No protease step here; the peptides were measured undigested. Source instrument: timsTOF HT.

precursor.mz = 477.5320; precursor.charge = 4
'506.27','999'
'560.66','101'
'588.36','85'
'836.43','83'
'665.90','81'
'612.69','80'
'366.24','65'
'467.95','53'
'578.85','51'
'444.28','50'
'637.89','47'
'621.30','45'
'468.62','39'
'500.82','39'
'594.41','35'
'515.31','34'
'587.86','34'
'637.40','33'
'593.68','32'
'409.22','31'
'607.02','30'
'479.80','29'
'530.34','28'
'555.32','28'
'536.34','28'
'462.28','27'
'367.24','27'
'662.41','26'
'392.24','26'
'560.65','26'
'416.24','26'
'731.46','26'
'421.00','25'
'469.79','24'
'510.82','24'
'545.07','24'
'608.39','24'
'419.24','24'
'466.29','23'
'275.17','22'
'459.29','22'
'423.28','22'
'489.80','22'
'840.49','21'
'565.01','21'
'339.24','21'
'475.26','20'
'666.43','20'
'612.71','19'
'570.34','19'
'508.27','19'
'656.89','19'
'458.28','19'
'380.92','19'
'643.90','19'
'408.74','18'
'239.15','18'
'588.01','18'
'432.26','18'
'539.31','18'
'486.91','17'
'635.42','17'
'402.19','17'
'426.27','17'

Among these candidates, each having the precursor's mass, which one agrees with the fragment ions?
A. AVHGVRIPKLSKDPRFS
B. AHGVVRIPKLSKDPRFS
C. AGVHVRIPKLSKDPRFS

C. Matched fragment ions of the b and y series: 11 for A, 11 for B and 14 for C.

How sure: almost certain, 99%
Fragment ions: 339.24 internal IPK, 367.24 internal RIP, 409.22 y3, 426.27 internal PKLS, 467.95 b13(3+), 475.26 y8(2+), 479.80 b9(2+), 506.27 y4, 536.34 b10(2+), 539.31 y9(2+), 560.66 y14(3+), 593.68 y15(3+), 612.69 y16(3+), 621.30 y5, 643.90 b12(2+), 836.43 y7, 840.49 y14(2+)